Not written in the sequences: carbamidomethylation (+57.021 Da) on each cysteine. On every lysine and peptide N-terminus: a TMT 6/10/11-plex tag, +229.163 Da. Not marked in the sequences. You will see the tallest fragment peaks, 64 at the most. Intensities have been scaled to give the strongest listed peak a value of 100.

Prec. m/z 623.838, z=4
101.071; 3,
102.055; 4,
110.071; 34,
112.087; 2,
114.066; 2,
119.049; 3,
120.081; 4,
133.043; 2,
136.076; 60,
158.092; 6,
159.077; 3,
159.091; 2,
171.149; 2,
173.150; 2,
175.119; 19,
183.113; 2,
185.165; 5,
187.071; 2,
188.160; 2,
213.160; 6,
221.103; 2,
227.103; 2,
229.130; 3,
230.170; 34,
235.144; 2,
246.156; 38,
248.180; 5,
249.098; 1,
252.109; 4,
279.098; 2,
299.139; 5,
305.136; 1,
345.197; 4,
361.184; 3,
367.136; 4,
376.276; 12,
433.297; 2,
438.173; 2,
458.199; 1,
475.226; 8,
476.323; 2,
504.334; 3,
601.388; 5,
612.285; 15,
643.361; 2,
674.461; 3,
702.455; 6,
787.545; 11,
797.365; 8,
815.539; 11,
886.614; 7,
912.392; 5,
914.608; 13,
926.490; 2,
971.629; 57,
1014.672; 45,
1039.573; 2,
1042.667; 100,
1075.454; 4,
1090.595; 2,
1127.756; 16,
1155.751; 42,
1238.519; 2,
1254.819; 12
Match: DKLVGAIVYYDGQHNDAR
Confidence: near certain
PTMs: only the fixed ones; Formula: C105[13C]8H176N28[15N]2O33; Bonds covered: 16 of 17; Protein: Glycerol-3-phosphate dehydrogenase, mitochondrial (GPD2, P43304); Residues: 210-227; Observed mass: 2491.323 Da
Fragment assignments:
ion	m/z
b6	1042.67
imm Y	136.08
b5	971.63
a6	1014.67
b7	1155.75
y2	246.16
imm H	110.07
intact tag	230.17
y1	175.12
a7	1127.76
y5	612.29
b4	914.61
b8	1254.82
b3	815.54
a3	787.55
y7	797.37
y4	475.23
a4	886.61
y1-17	158.09
int LV	213.16
b2	702.46
int LV-28	185.17
y8	912.39
int HND	367.14
b1	345.20
int HN	252.11
y9	1075.45
a2	674.46
imm Q	101.07
int DA-28	159.08
y2-17	229.13
y3	361.18
int YD	279.10
imm R-17	112.09
int DGQH	438.17
y10	1238.52
int DA	187.07
y4-17	458.20

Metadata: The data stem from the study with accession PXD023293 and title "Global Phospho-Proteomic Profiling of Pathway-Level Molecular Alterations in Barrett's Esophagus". This sample is of Homo sapiens origin. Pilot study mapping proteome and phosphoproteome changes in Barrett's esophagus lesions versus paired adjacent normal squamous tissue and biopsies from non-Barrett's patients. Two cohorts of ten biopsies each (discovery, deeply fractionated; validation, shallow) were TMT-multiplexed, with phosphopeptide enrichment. Experimental condition: material: esophageal biopsy; multiplexed: Barrett's esophagus, paired adjacent normal and non-Barrett's control biopsies. Enzyme: trypsin. The measurements were made on Q Exactive HF-X. Where isotope peaks gave a fragment's charge, it was converted to its singly charged m/z.